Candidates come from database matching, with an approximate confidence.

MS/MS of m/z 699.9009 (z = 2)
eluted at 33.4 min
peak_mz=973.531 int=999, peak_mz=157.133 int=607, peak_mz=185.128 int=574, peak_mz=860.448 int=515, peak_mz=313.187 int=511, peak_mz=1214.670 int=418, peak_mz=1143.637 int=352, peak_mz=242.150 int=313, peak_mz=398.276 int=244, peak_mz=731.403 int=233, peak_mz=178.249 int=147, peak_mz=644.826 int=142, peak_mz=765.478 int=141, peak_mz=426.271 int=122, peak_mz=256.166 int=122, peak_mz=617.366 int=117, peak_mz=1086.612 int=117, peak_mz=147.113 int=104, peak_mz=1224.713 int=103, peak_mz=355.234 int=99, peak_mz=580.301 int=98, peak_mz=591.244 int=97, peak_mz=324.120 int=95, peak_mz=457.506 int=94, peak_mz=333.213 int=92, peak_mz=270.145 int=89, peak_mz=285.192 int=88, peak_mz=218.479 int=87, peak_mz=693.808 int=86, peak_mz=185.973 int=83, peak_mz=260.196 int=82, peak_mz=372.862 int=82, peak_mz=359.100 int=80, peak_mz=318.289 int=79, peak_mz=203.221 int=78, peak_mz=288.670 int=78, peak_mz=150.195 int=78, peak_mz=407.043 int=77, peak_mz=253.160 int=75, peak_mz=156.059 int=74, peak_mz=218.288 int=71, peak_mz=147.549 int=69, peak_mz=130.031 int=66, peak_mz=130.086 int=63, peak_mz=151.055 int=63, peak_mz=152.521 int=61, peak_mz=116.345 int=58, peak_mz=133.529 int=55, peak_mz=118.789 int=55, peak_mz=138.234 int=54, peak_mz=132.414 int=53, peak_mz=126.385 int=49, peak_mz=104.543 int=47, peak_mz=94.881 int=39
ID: AIAGILENGNLK[+58.0055]K (likely, 75%)
Precursor neutral mass: 1397.787 Da
Peak annotations: 147.113 (y1), 333.213 (y2), 617.366 (y5), 731.403 (y6), 860.448 (y7), 973.531 (y8), 1086.612 (y9), 1143.637 (y10), 1214.670 (y11), 185.128 (b2), 256.166 (b3), 313.187 (b4), 426.271 (b5), 130.086 (y1-NH3), 157.133 (a2), 285.192 (a4), 398.276 (a5), 242.150 (int. IAG), 355.234 (int. IAGI)

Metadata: The origin of the sample is Prevotella intermedia ATCC 25611 = DSM 20706. The sample: strain: ATCC 25611. Protease for the digest: trypsin. MS instrument: Orbitrap Fusion Lumos.